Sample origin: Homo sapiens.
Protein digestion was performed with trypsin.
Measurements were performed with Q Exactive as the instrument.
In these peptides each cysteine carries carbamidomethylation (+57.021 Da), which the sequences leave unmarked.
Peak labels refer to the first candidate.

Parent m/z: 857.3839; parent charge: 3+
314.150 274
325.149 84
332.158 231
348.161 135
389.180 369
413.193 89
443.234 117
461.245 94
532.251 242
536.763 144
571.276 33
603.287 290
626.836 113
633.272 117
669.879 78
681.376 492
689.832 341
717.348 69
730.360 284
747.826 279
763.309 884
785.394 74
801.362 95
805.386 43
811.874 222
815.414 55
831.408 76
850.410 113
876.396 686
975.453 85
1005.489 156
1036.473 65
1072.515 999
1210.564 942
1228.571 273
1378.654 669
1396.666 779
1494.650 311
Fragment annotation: no ion series assigned
Sequence: none found